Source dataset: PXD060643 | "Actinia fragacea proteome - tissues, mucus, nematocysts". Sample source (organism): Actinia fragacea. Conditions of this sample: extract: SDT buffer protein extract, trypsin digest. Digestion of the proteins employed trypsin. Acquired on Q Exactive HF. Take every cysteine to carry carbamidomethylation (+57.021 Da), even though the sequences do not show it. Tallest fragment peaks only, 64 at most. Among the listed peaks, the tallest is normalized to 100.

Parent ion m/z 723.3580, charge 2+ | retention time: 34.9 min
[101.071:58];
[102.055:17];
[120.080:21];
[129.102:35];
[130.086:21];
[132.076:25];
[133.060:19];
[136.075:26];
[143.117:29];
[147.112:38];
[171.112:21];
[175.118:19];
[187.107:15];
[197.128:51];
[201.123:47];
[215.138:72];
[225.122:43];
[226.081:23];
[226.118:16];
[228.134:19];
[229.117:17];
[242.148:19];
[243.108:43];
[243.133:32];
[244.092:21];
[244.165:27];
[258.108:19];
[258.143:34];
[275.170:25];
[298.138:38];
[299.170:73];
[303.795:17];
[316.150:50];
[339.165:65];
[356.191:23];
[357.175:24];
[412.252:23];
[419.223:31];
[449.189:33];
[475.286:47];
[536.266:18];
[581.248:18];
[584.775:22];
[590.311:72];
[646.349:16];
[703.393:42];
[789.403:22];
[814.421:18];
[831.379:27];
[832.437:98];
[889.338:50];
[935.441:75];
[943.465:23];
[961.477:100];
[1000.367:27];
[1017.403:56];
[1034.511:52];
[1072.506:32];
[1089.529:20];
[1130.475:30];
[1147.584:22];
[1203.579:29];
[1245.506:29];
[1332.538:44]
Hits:
  ELNQEEIDSLQK	very high
Formula: C60H100N16O25; Theoretical neutral mass: 1444.7046 Da; Bonds covered: 9 of 11; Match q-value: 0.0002; Residues whose order the peaks leave open: E1-L2, S9-L10
Peak identities: 101.07 -> immonium Q | 102.06 -> a1 | 129.10 -> y1-H2O | 130.09 -> y1-NH3 | 147.11 -> y1 | 215.14 -> a2 | 225.12 -> b2-H2O | 243.13 -> b2 | 258.14 -> y2-NH3 | 275.17 -> y2 | 298.14 -> internal IDS-H2O | 316.15 -> internal IDS | 339.17 -> b3-H2O | 356.19 -> internal LNQ | 357.18 -> b3 | 475.29 -> y4 | 536.27 -> y9-H2O++ | 590.31 -> y5 | 703.39 -> y6 | 814.42 -> y7-H2O | 832.44 -> y7 | 943.47 -> y8-H2O | 961.48 -> y8 | 1072.51 -> y9-NH3 | 1089.53 -> y9 | 1203.58 -> y10